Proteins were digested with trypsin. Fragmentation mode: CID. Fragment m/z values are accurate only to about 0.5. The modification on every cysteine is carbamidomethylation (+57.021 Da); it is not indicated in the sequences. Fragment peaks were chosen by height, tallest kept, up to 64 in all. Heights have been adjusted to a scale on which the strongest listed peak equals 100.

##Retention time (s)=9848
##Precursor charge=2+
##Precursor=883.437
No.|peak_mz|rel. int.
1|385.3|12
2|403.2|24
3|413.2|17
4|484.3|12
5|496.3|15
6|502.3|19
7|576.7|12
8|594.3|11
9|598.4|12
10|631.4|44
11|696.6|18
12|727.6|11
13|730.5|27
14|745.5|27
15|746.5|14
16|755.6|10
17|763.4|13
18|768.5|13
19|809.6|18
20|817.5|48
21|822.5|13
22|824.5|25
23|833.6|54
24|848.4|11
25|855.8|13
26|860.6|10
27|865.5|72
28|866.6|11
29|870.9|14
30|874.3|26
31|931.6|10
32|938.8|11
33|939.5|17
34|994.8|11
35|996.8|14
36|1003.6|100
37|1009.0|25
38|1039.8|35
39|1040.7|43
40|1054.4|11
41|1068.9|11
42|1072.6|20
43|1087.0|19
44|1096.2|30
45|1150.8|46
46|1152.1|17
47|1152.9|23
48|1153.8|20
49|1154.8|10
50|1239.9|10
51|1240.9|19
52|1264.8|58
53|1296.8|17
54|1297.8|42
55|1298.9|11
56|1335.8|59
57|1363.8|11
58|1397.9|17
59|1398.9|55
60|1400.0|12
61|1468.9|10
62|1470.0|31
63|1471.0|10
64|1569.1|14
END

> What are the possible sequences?
ETSIANFDASVEVAFR(+10.01), probability 99%

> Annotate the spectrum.
y9 (1003.6) | y12 (1335.8) | y11 (1264.8) | y7 (817.5) | y10 (1150.8) | y5 (631.4) | y6 (730.5) | b7-18 (745.5) | y3 (403.2) | b5 or y4 (502.3) | b4-18 (413.2) | y14^2+ (768.5) | b7 (763.4) | b5-18 or y4-18 (484.3) | b6-18 (598.4) | y3-18 (385.3) | b13 (1363.8) | b9-18 (931.6)